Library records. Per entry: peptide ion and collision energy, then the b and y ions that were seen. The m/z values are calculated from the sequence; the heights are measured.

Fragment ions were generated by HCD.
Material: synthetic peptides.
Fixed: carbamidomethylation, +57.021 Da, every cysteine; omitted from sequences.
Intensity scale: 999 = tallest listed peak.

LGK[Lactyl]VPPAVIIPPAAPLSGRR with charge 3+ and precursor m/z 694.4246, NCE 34
{175.12, 60} y1
{284.18, 94} b5²⁺
{371.23, 623} b3
{511.30, 175} y10²⁺
{567.84, 383} y11²⁺
{624.38, 645} y12²⁺
{1021.59, 142} y10
{1134.67, 792} y11
{1247.76, 999} y12

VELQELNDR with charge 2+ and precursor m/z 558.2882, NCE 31
{175.12, 999} y1
{229.12, 839} b2
{290.15, 34} y2
{342.20, 48} b3
{387.69, 16} y6²⁺
{404.19, 137} y3
{444.23, 24} y7²⁺
{470.26, 56} b4
{517.27, 298} y4
{646.32, 530} y5
{774.37, 338} y6
{887.46, 501} y7
{1016.50, 137} y8

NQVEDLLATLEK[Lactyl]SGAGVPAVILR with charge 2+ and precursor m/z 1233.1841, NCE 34
{175.12, 380} y1
{243.11, 459} b2
{288.20, 150} y2
{342.18, 231} b3
{401.29, 141} y3
{471.22, 132} b4
{586.25, 153} b5
{668.45, 999} y6
{699.33, 178} b6
{812.41, 157} b7
{824.54, 331} y8
{895.57, 124} y9
{952.59, 411} y10
{984.50, 106} b9
{1039.63, 639} y11
{1239.74, 389} y12
{1368.78, 559} y13
{1481.87, 392} y14
{1582.92, 621} y15
{1653.95, 533} y16
{1767.04, 238} y17

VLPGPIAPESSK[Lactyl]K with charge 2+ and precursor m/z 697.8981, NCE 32
{147.11, 258} y1
{213.16, 200} b2
{310.21, 14} b3
{347.23, 60} y2
{367.23, 16} b4
{409.72, 23} y7²⁺
{464.29, 11} b5
{514.78, 427} y9²⁺
{521.29, 141} y4
{543.30, 53} y10²⁺
{591.82, 999} y11²⁺
{648.36, 83} y12²⁺
{648.41, 3} b7
{650.34, 48} y5
{747.39, 969} y6
{818.43, 601} y7
{874.50, 16} b9
{931.51, 83} y8
{961.54, 18} b10
{1028.56, 160} y9
{1085.58, 302} y10
{1182.64, 169} y11

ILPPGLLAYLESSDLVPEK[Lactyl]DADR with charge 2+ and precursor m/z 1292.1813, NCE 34
{175.12, 447} y1
{227.18, 154} b2
{361.18, 256} y3
{476.21, 161} y4
{478.30, 249} b5
{676.33, 113} y5
{902.42, 930} y7
{938.57, 138} b9
{1001.49, 165} y8
{1114.57, 246} y9
{1130.57, 319} y20²⁺
{1179.10, 999} y21²⁺
{1403.66, 271} y12
{1532.71, 313} y13
{1645.79, 334} y14
{1808.85, 199} y15
{1879.89, 138} y16

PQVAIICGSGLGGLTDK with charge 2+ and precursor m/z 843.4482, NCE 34
{147.11, 113} y1
{226.12, 999} b2
{262.14, 68} y2
{325.19, 483} b3
{363.19, 104} y3
{396.22, 503} b4
{476.27, 25} y4
{509.31, 202} b5
{533.29, 87} y5
{590.31, 249} y6
{622.39, 21} b6
{703.40, 52} y7
{760.42, 103} y8
{847.45, 78} y9
{904.47, 236} y10
{1064.50, 431} y11
{1177.59, 423} y12
{1290.67, 226} y13
{1361.71, 276} y14
{1460.78, 210} y15

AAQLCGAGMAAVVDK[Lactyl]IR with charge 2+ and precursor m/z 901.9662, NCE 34
{143.08, 164} b2
{175.12, 213} y1
{271.14, 636} b3
{288.20, 51} y2
{384.22, 134} b4
{488.32, 384} y3
{601.28, 40} b6
{603.35, 203} y4
{702.41, 221} y5
{729.33, 51} b8
{801.48, 212} y6
{872.52, 313} y7
{943.56, 519} y8
{1074.60, 202} y9
{1131.62, 874} y10
{1202.66, 233} y11
{1259.68, 999} y12

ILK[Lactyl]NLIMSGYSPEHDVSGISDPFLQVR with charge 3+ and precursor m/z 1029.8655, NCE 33
{175.12, 107} y1
{227.18, 93} b2
{274.19, 31} y2
{402.25, 56} y3
{427.29, 176} b3
{515.33, 23} y4
{541.33, 172} b4
{654.42, 125} b5
{662.40, 12} y5
{759.45, 999} y6
{767.50, 22} b6
{785.40, 72} y14²⁺
{874.48, 45} y7
{898.45, 156} y16²⁺
{941.97, 90} y17²⁺
{961.51, 146} y8
{1023.50, 24} y18²⁺
{1052.01, 80} y19²⁺
{1074.59, 34} y9
{1095.53, 142} y20²⁺
{1131.62, 121} y10
{1161.05, 197} y21²⁺
{1217.59, 154} y22²⁺
{1218.65, 242} y11
{1274.13, 58} y23²⁺
{1317.72, 136} y12
{1331.15, 83} y24²⁺
{1431.21, 33} y25²⁺
{1432.74, 152} y13
{1569.80, 49} y14
{1698.84, 18} y15
{1795.90, 79} y16
{1882.93, 29} y17

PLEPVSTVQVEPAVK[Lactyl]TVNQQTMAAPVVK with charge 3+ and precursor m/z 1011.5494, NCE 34
{147.11, 147} y1
{173.13, 234} y3²⁺
{211.14, 182} b2
{246.18, 276} y2
{340.19, 362} b3
{437.24, 93} b4
{442.30, 999} y4
{513.34, 390} y5
{536.31, 209} b5
{584.38, 167} y6
{715.42, 131} y7
{724.39, 72} b7
{816.46, 167} y8
{823.46, 150} b8
{927.51, 74} y17²⁺
{944.52, 153} y9
{951.51, 157} b9
{1050.58, 105} b10
{1072.58, 86} y10
{1179.63, 252} b11
{1186.62, 202} y11
{1285.69, 112} y12
{1386.74, 92} y13
{1446.78, 68} b14